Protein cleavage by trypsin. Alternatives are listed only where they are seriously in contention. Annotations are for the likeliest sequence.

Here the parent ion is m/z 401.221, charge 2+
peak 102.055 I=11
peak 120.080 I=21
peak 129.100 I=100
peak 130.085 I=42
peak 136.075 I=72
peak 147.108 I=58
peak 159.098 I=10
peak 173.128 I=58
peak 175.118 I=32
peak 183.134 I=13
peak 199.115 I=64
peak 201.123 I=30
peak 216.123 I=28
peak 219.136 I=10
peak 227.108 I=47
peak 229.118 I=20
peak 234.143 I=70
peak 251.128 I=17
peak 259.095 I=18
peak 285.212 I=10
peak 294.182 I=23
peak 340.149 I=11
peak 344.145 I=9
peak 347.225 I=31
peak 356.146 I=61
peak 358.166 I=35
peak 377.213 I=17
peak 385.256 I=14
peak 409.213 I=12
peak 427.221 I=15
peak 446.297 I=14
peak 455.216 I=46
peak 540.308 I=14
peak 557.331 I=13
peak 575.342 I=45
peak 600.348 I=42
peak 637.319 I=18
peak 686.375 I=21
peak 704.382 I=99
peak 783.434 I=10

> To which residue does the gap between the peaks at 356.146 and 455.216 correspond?
The gap is 99.070, which matches valine (V), residue mass 99.068.

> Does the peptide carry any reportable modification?
No, none.

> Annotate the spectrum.
y2 (234.14), y3 (347.23), y4 (446.30), y5 (575.34), y6 (704.38), b3 (356.15), b4 (455.22), y1-H2O (129.10), y1-NH3 (130.09), y5-H2O (557.33), y6-H2O (686.38), b6-H2O (637.32), a4 (427.22), immonium E (102.06)

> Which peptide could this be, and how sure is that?
PEEVLSK, 99%

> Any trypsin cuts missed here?
Missed sites: 0.

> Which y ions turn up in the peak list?
y2, y3, y4, y5 and y6.